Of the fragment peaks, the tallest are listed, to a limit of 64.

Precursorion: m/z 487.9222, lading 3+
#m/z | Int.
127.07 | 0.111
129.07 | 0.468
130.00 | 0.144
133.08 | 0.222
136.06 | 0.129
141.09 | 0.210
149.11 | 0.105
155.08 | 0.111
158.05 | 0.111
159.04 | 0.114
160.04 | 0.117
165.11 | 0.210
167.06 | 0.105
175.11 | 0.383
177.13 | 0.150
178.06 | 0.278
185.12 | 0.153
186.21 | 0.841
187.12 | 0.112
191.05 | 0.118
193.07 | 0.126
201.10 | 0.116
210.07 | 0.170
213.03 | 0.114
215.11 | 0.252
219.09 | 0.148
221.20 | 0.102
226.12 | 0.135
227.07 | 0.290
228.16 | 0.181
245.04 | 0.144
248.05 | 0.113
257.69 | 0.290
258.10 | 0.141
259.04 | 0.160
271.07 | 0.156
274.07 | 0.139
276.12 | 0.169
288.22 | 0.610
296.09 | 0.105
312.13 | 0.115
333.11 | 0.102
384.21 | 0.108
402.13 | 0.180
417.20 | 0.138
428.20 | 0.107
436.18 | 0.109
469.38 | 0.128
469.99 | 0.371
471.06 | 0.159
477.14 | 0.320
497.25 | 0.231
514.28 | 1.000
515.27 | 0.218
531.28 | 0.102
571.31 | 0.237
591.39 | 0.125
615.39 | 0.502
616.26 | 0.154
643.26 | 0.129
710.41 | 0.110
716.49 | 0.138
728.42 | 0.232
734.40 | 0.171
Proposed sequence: (+57.02)-KFSGPC(+57.02)ITPEIR
Est. probability: 70%
Also possible: K(+57.02)FSGPC(+57.02)ITPEIR (5%)
Measured neutral mass: 1460.745 Da
Assigned peaks (top candidate):
m/z 167.06: b2^2+
m/z 175.11: y1
m/z 186.21: b1
m/z 288.22: y2
m/z 333.11: b2
m/z 417.20: y3
m/z 477.14: b4
m/z 497.25: y4-17
m/z 514.28: y4
m/z 515.27: y4 M+1
m/z 615.39: y5
m/z 616.26: y5 M+1
m/z 728.42: y6
m/z 734.40: b6

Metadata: The protein sample was treated with trypsin for digestion. Ion dissociation was performed by HCD. Fragment masses are of low resolution, good to about 0.5 m/z.